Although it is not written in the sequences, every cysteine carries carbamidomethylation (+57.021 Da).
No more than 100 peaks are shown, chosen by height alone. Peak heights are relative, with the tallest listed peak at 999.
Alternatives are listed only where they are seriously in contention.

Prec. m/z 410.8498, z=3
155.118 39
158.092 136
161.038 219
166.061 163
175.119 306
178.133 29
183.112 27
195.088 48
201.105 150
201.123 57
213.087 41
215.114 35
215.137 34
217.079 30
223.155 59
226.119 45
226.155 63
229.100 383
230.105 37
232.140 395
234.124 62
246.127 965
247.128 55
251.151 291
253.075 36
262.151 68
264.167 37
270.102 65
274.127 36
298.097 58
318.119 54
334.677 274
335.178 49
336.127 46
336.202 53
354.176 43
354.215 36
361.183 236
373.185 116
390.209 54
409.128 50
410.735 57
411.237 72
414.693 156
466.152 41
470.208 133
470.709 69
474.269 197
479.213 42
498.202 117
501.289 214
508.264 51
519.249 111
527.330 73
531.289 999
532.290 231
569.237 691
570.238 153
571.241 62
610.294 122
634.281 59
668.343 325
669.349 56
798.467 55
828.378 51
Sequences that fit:
  CIECHGVE(+14.02)GR	35%
Peak identities: y1 175.119 | y2 232.140 | y4 474.269 | y5 531.289 | y6 668.343 | y6^2 334.677 | y7 828.378 | y7^2 414.693 | y8^2 479.213 | y1-NH3 158.092 | y2-NH3 215.114 | y8-H2O^2 470.208 | a2 246.127 | internal HG 195.088 | internal CH-CO 270.102 | internal CH 298.097 | a2 M+1 247.128 | y6^2 M+1 335.178 | y8-H2O^2 M+1 470.709 | y5 M+1 532.290 | y6 M+1 669.349

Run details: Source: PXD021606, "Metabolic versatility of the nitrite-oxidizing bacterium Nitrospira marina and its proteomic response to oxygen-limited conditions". The analysed material came from Nitrospira marina Nb-295. Filtered fixed cells lysed in SDS buffer; tube-gel trypsin digestion with reduction/alkylation; nanoLC C18 160 min gradient on Q Exactive Orbitrap, data-dependent top 15 MS/MS, m/z 380-1580. Sample conditions: strain: Nb-295; material: cells. The protease used was trypsin. Data were collected on Q Exactive.